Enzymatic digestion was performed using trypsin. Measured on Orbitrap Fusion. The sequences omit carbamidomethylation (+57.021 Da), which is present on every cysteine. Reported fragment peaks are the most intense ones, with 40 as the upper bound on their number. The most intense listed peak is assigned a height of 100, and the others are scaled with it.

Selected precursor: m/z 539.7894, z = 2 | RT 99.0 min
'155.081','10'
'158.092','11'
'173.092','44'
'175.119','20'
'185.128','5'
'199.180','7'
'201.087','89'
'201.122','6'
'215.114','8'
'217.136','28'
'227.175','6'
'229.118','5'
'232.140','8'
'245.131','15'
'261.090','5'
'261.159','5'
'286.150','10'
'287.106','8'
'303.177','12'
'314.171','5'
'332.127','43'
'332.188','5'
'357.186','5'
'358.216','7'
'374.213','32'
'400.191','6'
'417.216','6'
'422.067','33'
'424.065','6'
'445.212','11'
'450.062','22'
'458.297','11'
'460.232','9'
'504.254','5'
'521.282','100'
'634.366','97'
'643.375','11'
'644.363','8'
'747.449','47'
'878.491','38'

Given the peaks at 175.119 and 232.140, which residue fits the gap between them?
They sit 57.021 apart, and that matches glycine (G) (residue mass 57.021).

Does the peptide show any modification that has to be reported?
No.

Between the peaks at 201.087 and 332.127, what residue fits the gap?
Measured gap 131.040 versus residue mass 131.040: a match to methionine (M).

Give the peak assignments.
y1 (175.119), y2 (232.140), y3 (303.177), y4 (374.213), y5 (521.282), y6 (634.366), y7 (747.449), y8 (878.491), b2 (201.087), b3 (332.127), b4 (445.212), y1-NH3 (158.092), y2-NH3 (215.114), y3-NH3 (286.150), y4-NH3 (357.186), y5-NH3 (504.254), a2 (173.092), a4 (417.216), internal LL-CO (199.180), internal ML-CO (217.136), internal LL (227.175), internal ML (245.131), internal EM (261.090), internal LF (261.159), internal MLL (358.216)

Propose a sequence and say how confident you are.
#1 AEMLLFAAGR (confident)

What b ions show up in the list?
b2, b3 and b4.

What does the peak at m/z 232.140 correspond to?
m/z 232.140 represents y2, namely the last 2 residues (GR), charge 1+.